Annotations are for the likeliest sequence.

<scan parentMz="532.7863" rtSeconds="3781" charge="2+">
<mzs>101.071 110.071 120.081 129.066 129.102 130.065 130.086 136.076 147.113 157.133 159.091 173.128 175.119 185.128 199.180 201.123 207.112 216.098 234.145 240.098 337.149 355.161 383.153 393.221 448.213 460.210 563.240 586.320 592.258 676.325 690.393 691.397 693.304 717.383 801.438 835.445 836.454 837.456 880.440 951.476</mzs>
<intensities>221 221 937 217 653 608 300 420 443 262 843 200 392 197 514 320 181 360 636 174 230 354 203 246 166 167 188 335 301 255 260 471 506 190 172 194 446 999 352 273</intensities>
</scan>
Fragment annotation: 129.102 is y1-H2O; 130.086 is y1-NH3; 136.076 is immonium Y; 147.113 is y1; 157.133 is a2; 185.128 is b2; 676.325 is b6; 717.383 is y6; 880.440 is y7; 951.476 is y8
Putative peptide: LAYNDVLEK (0.99)
Mods: none
Calculated mass: 1063.5550 Da
Precursor mass error: +2.9 ppm
Cleavages seen: 5 of 8
Protein match: Uridylate kinase (pyrH, Q9KPV4)
Location: 187-195
Measured neutral mass: 1063.558 Da
Order taken from the database: N4-V6, L7-E8

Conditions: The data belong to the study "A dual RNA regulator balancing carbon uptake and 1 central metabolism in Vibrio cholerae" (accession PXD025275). The sample originates from Vibrio cholerae O1 biovar El Tor str. N16961. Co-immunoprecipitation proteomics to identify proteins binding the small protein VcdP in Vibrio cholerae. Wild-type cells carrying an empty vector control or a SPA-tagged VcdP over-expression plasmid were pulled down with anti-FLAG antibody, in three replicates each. The proteins had been digested by trypsin. MS instrument: Q Exactive Plus | fragmentation: HCD.